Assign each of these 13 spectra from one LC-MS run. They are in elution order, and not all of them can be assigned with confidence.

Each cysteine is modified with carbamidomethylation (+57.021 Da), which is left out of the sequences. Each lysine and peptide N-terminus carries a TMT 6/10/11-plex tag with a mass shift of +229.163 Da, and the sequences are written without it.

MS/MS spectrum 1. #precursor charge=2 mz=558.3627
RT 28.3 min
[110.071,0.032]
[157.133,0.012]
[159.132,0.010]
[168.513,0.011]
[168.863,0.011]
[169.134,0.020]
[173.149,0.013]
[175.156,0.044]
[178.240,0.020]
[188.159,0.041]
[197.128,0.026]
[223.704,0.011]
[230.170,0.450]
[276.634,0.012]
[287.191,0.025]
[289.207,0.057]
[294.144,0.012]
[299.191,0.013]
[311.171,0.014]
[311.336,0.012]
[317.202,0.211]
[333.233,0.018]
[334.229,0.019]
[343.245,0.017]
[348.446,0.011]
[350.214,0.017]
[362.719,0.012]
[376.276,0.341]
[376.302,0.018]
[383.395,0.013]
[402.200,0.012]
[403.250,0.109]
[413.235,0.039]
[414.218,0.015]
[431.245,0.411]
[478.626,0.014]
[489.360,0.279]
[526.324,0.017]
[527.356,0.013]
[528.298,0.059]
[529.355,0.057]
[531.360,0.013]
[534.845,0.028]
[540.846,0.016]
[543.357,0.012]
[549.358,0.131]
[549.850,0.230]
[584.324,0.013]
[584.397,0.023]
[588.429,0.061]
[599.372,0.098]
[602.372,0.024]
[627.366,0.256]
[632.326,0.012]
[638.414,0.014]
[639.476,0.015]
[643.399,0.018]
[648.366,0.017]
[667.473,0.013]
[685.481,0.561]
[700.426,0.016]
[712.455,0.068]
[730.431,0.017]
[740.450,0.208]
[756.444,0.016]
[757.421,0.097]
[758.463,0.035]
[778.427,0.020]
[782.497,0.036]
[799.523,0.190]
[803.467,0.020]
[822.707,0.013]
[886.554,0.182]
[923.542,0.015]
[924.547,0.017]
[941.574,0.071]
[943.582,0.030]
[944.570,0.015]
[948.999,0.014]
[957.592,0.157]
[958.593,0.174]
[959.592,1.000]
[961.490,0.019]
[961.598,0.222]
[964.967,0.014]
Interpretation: no peptide assigned

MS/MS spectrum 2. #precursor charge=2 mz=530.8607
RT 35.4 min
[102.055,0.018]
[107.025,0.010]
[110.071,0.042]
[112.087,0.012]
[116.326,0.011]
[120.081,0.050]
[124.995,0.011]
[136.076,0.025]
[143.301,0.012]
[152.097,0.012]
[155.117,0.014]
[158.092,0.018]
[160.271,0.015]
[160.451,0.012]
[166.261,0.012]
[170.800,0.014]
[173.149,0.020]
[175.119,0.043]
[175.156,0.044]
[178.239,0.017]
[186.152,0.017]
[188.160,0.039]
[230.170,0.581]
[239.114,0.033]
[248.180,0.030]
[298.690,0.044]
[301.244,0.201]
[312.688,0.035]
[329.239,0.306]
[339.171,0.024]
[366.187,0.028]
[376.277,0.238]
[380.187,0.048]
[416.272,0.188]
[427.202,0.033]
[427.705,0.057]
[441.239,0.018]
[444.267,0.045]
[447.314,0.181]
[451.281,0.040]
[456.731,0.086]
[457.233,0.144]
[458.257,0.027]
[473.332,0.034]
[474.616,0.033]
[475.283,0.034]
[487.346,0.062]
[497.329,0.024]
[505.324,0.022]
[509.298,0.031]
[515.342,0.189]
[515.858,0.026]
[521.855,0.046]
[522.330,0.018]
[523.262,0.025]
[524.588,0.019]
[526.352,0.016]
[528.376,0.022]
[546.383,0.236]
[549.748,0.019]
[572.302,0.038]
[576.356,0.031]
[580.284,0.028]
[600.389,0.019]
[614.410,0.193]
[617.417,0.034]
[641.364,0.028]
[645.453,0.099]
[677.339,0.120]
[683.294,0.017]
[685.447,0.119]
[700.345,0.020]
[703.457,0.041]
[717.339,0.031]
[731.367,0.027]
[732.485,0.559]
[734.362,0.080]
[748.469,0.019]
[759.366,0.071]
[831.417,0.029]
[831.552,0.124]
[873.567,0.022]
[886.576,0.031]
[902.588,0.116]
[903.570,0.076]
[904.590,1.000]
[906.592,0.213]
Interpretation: not identified

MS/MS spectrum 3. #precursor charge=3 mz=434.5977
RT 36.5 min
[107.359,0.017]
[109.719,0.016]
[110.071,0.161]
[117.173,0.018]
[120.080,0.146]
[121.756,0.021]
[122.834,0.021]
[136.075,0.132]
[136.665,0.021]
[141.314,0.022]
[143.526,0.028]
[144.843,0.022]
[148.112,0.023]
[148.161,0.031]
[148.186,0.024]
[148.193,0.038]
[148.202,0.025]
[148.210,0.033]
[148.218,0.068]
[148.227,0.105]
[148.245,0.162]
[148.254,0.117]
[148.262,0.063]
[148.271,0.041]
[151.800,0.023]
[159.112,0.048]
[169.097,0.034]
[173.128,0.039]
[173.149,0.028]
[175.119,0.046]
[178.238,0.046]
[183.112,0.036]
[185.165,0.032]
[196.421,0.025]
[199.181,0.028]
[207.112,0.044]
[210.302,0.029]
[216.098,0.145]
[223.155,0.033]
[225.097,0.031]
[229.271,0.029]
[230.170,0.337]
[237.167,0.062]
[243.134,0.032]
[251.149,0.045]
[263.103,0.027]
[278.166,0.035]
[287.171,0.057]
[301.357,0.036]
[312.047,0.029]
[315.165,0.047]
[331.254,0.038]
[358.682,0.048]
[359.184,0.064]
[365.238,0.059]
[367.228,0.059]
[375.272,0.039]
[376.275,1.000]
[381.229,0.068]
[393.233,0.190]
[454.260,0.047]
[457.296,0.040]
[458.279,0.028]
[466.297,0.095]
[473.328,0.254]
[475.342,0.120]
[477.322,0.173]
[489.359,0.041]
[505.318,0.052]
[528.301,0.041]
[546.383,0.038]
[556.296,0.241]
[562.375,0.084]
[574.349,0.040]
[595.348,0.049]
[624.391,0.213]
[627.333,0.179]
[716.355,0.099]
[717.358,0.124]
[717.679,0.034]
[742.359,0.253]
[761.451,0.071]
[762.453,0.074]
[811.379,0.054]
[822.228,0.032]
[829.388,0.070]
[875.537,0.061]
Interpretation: unknown

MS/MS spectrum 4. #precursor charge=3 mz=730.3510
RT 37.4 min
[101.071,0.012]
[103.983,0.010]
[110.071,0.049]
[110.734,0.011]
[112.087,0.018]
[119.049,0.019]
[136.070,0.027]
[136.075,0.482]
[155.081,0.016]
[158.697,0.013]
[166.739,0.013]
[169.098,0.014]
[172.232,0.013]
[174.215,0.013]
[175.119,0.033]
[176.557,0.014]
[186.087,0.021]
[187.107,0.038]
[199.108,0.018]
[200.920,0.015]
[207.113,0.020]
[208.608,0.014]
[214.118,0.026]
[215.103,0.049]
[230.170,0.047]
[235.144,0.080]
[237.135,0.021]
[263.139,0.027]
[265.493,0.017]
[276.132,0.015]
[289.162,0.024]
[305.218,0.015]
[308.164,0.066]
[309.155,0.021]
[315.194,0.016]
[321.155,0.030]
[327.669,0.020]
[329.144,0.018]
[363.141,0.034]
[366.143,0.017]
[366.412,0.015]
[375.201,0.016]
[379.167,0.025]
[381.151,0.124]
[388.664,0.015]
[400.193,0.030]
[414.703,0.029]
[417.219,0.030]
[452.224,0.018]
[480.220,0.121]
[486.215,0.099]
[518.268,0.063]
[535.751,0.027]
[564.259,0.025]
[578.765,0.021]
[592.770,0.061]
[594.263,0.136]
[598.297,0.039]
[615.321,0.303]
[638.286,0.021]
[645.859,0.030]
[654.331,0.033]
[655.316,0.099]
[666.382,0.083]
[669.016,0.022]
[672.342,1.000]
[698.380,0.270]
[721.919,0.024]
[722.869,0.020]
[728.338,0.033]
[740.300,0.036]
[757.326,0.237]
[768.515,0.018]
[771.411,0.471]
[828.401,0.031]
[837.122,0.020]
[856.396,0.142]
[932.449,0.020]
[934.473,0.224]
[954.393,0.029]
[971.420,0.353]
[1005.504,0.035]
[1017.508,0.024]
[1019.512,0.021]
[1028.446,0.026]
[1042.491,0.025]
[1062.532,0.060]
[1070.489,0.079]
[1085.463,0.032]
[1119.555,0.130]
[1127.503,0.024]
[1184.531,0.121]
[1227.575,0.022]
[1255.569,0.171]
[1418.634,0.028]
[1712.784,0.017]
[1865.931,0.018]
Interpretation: not identified

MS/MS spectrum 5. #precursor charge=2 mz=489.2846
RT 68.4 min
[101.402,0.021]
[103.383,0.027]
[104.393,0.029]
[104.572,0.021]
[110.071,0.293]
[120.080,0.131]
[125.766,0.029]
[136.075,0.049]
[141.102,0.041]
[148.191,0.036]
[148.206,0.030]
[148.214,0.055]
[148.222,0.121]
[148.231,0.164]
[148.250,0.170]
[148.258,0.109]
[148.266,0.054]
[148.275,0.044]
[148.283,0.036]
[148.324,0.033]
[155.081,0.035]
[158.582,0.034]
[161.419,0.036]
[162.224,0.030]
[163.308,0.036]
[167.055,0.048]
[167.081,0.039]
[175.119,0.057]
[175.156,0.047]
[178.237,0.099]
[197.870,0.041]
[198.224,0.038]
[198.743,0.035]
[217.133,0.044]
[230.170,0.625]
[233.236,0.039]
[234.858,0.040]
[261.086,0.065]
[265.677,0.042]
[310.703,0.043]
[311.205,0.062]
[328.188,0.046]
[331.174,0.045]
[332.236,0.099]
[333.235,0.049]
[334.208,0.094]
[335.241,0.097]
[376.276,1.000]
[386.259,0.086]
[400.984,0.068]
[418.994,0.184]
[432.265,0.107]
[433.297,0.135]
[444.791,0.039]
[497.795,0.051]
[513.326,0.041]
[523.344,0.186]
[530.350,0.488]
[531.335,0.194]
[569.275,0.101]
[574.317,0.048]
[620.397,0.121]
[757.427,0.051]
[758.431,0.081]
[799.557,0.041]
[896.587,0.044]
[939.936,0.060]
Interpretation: not identified

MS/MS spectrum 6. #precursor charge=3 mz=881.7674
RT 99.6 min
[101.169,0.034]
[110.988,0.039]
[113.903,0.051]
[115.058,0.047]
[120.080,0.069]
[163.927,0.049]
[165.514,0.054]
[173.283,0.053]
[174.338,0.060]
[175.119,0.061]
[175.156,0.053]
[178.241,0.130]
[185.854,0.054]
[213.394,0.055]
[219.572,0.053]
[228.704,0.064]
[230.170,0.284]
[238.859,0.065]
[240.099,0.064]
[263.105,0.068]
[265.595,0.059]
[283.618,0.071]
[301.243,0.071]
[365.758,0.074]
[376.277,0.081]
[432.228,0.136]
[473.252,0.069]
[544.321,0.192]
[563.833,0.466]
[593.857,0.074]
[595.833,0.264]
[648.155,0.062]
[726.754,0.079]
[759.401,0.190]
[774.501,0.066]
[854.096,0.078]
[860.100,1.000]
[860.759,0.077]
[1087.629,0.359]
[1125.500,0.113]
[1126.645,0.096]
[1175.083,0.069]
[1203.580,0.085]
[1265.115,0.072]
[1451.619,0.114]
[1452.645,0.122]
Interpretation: none found

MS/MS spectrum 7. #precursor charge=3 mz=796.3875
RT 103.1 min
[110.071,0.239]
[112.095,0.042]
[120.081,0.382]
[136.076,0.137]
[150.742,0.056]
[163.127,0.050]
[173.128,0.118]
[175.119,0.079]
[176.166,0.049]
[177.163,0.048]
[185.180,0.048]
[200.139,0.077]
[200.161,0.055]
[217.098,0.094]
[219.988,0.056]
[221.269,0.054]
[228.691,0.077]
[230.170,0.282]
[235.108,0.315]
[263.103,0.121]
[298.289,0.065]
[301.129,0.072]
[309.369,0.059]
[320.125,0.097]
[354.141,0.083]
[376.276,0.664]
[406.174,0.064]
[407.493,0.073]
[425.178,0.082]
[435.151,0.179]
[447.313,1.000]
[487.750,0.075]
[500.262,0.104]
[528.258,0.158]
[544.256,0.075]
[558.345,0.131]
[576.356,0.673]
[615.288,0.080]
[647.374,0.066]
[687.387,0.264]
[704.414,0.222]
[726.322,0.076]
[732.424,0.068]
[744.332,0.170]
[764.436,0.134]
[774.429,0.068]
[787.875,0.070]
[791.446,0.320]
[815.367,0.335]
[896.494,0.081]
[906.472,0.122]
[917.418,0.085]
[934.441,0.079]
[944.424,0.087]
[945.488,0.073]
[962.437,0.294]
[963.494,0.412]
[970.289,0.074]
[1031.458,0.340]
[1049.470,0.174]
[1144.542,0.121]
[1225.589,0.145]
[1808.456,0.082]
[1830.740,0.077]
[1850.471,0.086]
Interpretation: no reliable match

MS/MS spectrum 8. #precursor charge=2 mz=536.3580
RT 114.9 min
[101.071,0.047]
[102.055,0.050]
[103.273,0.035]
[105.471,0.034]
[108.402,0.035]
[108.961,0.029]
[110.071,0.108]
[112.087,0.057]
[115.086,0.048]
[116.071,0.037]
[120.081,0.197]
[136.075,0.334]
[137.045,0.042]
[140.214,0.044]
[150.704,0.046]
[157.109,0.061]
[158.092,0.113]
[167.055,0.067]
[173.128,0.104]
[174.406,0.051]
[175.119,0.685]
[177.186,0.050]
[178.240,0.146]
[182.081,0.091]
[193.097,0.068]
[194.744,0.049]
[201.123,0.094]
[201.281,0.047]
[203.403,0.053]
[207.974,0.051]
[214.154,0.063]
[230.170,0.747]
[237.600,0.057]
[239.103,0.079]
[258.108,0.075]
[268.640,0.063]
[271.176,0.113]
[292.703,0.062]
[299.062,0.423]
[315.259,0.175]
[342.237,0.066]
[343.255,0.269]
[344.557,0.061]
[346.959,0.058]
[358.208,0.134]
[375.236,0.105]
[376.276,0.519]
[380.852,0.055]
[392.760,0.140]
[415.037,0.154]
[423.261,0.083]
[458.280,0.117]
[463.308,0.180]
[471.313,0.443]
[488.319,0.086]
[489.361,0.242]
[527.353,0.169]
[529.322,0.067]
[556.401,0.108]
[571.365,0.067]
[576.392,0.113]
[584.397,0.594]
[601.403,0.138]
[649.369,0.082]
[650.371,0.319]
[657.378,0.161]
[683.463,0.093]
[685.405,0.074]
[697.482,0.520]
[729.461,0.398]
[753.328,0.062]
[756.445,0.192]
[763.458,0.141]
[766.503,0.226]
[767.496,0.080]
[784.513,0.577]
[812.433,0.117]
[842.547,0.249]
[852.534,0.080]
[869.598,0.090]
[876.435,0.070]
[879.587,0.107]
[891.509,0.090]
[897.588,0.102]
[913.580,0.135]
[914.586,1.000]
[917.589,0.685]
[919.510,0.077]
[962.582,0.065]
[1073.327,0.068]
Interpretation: LQILSLR
Estimated probability: 90%
Matched intensity: 40%; Species: Felis catus; Order taken from the database: none
Peak identities: 175.12 is y1, 375.24 is y3, 488.32 is y4, 601.40 is y5, 729.46 is y6, 343.26 is b1, 471.31 is b2, 584.40 is b3, 697.48 is b4, 784.51 is b5, 157.11 is y1-H2O, 158.09 is y1-NH3, 271.18 is y2-NH3, 358.21 is y3-NH3, 766.50 is b5-H2O, 879.59 is b6-H2O, 315.26 is a1, 556.40 is a3, 527.35 is precursor-H2O++, 101.07 is imm Q, 112.09 is imm R-NH3, 230.17 is cleaved tag
Probably mixed in: VEAQVYILSK (3+, m/z 536.66): 376.28 is y1, 458.28 is b2, 463.31 is y2, 529.32 is b3, 576.39 is y3, 657.38 is b4, 756.45 is b5, 852.53 is y5, 919.51 is b6

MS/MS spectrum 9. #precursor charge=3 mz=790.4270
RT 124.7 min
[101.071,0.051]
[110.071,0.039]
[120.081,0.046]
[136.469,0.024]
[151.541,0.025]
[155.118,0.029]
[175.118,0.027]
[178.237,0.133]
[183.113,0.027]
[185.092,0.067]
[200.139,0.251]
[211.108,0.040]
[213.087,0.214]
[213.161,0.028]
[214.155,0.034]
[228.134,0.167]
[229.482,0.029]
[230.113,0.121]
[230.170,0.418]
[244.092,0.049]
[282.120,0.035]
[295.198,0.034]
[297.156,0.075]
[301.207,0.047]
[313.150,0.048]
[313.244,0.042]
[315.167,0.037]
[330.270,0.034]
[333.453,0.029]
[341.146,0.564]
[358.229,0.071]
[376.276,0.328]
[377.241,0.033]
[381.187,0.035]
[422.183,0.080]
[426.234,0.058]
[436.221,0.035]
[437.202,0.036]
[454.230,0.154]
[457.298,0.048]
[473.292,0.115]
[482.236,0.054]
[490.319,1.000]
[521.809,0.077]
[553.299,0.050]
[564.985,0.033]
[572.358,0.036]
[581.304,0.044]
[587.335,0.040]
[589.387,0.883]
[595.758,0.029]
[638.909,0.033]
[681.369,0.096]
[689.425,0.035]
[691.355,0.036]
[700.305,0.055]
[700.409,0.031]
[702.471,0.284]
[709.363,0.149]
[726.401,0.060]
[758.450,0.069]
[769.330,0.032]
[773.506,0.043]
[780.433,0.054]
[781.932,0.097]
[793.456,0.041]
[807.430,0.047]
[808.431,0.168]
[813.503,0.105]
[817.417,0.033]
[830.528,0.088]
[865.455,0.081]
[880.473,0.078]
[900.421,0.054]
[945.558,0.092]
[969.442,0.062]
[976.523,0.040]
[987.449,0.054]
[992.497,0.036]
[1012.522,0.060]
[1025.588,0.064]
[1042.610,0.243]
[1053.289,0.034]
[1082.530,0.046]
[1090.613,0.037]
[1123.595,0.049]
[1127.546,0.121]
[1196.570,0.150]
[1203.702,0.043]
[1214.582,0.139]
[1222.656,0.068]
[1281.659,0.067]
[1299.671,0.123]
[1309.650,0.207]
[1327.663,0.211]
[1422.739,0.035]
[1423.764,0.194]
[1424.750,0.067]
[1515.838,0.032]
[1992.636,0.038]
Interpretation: none found
Some peaks fit a peptide that may have been co-isolated: QVFFELNGQLR (2+, m/z 790.44): 175.12 is y1, 457.30 is b2, 700.41 is y6, 880.47 is b5, 976.52 is y8, 1123.60 is y9, 1222.66 is y10

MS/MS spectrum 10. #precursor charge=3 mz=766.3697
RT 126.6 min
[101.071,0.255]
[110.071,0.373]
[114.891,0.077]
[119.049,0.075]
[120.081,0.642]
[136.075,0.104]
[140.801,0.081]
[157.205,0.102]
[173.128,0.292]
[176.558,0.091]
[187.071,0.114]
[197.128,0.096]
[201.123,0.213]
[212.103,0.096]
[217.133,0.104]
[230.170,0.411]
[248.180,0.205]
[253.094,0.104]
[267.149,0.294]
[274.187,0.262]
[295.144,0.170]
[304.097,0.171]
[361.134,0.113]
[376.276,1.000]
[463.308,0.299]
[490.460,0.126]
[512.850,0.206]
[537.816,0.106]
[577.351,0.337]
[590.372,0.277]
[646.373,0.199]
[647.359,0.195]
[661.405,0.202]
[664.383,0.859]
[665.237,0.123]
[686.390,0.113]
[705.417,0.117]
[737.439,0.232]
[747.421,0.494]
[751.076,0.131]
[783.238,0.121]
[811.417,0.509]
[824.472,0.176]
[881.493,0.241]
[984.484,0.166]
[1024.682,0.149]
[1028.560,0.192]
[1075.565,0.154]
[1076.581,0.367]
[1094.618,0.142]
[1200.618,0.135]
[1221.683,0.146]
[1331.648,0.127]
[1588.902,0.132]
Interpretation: none found

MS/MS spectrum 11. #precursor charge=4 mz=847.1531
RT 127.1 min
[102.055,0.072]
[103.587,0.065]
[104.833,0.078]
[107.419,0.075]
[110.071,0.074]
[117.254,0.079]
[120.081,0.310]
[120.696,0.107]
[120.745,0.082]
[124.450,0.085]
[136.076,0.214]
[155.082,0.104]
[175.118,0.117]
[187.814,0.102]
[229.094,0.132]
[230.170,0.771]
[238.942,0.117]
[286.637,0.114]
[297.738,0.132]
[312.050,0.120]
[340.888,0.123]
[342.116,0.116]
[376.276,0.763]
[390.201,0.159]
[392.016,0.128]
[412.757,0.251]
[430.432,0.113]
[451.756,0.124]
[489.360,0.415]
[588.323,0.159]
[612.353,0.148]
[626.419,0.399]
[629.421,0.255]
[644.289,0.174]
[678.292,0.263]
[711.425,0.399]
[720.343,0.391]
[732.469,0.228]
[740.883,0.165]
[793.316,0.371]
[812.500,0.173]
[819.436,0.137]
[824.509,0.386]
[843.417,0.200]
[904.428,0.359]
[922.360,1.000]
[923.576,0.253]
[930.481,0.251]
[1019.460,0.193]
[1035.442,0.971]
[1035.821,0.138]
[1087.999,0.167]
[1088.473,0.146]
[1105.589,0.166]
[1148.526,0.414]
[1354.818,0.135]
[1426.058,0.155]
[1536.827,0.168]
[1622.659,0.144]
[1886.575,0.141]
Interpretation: CAGCDELIFSNEYTQAENQNWHLK
Estimated probability: 90%
Matched intensity: 46%; Species: Felis catus; Order taken from the database: A2-C4, F9-N20
Peak identities: 376.28 is y1, 489.36 is y2, 626.42 is y3, 812.50 is y4, 390.20 is b1, 678.29 is b4, 793.32 is b5, 922.36 is b6, 1035.44 is b7, 1148.53 is b8, 102.06 is imm E, 110.07 is imm H, 120.08 is imm F, 136.08 is imm Y, 230.17 is cleaved tag

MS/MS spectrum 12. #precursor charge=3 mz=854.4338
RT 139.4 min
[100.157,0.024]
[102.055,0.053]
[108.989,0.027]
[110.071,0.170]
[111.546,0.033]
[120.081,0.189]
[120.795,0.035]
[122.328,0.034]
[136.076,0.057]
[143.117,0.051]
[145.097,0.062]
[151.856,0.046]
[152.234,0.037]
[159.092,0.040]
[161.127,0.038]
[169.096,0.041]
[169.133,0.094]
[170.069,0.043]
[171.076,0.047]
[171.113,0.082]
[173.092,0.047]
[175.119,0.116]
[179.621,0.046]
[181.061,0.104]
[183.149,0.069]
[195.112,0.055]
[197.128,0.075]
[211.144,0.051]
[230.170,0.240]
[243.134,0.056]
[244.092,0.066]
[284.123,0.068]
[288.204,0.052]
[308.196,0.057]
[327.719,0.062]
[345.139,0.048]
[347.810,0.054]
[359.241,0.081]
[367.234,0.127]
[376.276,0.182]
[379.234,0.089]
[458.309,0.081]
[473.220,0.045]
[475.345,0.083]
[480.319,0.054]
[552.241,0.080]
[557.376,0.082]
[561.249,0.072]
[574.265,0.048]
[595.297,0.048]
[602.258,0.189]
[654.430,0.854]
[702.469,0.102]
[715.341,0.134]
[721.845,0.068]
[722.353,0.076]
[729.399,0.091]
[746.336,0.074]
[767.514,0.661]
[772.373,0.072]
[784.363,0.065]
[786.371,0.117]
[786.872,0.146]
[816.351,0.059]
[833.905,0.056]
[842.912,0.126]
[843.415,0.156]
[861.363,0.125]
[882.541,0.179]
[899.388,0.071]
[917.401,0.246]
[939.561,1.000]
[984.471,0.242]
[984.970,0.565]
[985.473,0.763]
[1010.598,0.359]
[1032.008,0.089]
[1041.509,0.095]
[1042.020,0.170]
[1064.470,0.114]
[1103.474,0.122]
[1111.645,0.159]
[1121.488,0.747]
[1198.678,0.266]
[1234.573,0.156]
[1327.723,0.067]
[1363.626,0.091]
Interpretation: unassigned

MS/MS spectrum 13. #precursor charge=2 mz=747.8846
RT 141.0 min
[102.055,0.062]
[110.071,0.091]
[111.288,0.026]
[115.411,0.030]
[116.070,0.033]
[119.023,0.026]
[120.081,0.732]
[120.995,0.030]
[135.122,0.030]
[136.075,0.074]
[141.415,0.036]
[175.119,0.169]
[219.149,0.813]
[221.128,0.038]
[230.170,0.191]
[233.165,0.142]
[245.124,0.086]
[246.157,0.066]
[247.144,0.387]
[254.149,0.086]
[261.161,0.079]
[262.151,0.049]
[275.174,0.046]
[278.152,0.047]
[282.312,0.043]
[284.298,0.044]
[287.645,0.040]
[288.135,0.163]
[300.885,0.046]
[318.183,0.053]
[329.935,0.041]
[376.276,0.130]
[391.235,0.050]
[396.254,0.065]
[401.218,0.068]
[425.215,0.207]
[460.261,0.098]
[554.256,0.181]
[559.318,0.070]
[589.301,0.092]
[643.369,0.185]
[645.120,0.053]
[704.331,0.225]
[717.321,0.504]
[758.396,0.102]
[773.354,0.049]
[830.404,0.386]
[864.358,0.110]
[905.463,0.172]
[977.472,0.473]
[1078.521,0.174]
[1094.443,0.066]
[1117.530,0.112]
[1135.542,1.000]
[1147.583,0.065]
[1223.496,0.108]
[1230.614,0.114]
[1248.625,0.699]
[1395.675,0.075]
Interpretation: unassigned

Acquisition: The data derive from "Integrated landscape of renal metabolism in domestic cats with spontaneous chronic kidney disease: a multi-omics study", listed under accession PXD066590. The sample analysed here came from Felis catus. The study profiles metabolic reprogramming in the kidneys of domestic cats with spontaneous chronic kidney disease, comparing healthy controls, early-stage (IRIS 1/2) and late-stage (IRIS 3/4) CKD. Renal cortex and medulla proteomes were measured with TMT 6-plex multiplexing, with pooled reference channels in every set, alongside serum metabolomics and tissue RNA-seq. Sample conditions: material: kidney medulla. Digestion was done with trypsin. The mass spectrometer was Orbitrap Fusion Lumos.